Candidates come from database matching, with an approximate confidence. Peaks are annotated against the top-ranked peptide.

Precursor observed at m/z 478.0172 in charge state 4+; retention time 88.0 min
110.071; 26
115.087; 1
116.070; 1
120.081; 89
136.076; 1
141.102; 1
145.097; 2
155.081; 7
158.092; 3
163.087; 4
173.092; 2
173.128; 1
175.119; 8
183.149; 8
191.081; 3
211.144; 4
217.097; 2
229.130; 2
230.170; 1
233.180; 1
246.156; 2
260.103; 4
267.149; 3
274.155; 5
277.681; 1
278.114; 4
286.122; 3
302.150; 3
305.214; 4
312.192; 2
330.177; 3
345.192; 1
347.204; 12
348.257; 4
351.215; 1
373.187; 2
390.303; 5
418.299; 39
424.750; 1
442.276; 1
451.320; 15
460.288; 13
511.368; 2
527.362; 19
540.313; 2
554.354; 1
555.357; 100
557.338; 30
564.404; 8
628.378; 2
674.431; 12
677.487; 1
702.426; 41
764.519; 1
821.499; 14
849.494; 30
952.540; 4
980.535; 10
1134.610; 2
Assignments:
b2 555.357
imm(F) 120.081
b3 702.426
b1 418.299
y5 557.338
b4 849.494
imm(H) 110.071
a2 527.362
a4 821.499
y4 460.288
a3 674.431
y3 347.204
b5 980.535
y1 175.119
int. PL-CO 183.149
int. PG 155.081
a1 390.303
a5 952.540
whole tag 305.214
int. PL 211.144
y1-NH3 158.092
int. PGF 302.150
y3-NH3 330.177
int. MPG 286.122
y6 628.378
y5-NH3 540.313
y2-NH3 229.130
int. TA 173.092
int. PGFA 373.187
b7 1134.610
y2 246.156
int. TA-CO 145.097
int. PLT 312.192
y4-H2O 442.276
Putative IDs:
* [TMTpro]-LHFFMPGFAPLTAR (99%)
Modifications: a TMTpro tag on the N-terminus
Chemical formula: C86[13C]7H138N20[15N]2O19S
Calculated mass: 1908.0405 Da
Mass error: -0.4 ppm
Explained intensity: 88%
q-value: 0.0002
Precursor neutral mass: 1908.040 Da

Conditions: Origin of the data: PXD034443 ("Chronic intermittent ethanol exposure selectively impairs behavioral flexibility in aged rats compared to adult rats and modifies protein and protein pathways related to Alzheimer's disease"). Species: Rattus norvegicus. Sample details: material: hippocampus; time: aged (70 weeks old at start); tmt mix: ethanol gavage and water gavage rats; fraction: 10. Cleavage enzyme: trypsin. Instrument | Q Exactive HF.